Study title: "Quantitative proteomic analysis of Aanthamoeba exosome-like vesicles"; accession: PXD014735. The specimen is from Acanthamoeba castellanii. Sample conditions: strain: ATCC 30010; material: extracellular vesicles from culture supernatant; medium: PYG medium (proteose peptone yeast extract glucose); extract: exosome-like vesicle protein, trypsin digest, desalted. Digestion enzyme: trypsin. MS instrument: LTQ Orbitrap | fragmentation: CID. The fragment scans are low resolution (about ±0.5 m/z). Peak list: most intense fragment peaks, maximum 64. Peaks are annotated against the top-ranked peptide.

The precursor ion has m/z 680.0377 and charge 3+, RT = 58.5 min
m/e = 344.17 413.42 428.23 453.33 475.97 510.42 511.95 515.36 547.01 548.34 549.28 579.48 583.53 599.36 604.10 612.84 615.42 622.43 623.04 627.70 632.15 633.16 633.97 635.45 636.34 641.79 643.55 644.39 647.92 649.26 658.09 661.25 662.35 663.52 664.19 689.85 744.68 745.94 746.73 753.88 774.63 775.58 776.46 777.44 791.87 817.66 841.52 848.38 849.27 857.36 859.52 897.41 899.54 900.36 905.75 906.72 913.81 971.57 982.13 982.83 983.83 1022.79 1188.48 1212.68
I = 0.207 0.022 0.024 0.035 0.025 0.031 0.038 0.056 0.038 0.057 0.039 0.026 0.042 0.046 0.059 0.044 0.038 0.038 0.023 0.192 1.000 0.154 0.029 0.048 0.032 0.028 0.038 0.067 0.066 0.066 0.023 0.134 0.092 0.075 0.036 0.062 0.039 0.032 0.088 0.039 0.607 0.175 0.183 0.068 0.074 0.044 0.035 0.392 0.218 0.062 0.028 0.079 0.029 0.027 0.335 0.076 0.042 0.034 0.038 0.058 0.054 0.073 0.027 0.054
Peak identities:
- y5, 643.55
- y7 +PT, 841.52
- y10++ +PAR, 583.53
- y11++ +P, 632.15
- y14++ +GLD, 774.63
- y15++ +F, 848.38
- y16++ +D, 905.75
- b3 +DLD, 344.17
- b5 +FG, 548.34
- b6 +L, 661.25
- b7 +D, 776.46
- b11++, 599.36
- b12++ +P, 647.92
- b7 iso1, 777.44
Proposed peptide: DLDFGLDPPARPTLLELR
Probability correct: 99%
Could also be: none close
PTMs: none; Cleavages seen: 10 of 17; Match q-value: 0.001; Source protein: Vinculin (ACA1_232820, L8H0Z3); Organism: Acanthamoeba castellanii; Residues whose order the peaks leave open: D1-L2, P9-R11, L14-R18